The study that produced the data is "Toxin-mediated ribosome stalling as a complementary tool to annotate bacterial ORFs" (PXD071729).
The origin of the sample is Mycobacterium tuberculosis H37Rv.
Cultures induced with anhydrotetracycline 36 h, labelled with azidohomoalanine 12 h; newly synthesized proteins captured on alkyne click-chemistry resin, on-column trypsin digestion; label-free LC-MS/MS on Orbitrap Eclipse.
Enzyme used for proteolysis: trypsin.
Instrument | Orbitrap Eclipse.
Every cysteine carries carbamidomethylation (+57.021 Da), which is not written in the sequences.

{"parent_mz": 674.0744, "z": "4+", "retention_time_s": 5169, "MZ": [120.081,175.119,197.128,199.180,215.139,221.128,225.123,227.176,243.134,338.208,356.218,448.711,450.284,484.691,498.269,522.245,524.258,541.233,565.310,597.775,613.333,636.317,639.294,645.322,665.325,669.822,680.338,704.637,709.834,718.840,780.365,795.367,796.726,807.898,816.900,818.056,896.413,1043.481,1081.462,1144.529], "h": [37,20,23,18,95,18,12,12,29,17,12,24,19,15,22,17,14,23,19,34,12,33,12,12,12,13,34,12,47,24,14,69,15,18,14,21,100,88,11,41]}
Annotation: 175.119 (y1 +R) | 450.284 (y3 +FK) | 565.310 (y4 +D) | 680.338 (y5 +D) | 795.367 (y6 +D) | 896.413 (y7 +T) | 448.711 (y7²⁺) | 1043.481 (y8 +F) | 522.245 (y8²⁺) | 1144.529 (y9 +T) | 541.233 (y13³⁺) | 704.637 (y17³⁺) | 243.134 (b2 +EI) | 356.218 (b3 +I) | 645.322 (b11²⁺) | 718.840 (b12²⁺ +M(ox)) | 225.123 (b2-H2O) | 338.208 (b3-H2O) | 636.317 (b11-H2O²⁺) | 709.834 (b12-H2O²⁺) | 816.900 (b14-H2O²⁺) | 215.139 (a2) | 669.822 (precursor-NH3⁴⁺) | 199.180 (internal-II-CO) | 227.176 (internal-II) | 120.081 (immonium F)
ID: EIILLHHTDCGM(ox)LTFTDDDFKR
Probability: 0.99
Modifications: oxidation on M12
Formula: C117H181N31O38S2
Calculated monoisotopic mass: 2692.2625 Da
Mass error: +2.2 ppm
Share of listed intensity explained: 78%
Bond coverage: 14 of 21
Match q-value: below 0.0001
Protein match: Beta-carbonic anhydrase 1 (mtcA1, P9WPJ7)
Observed mass: 2692.268 Da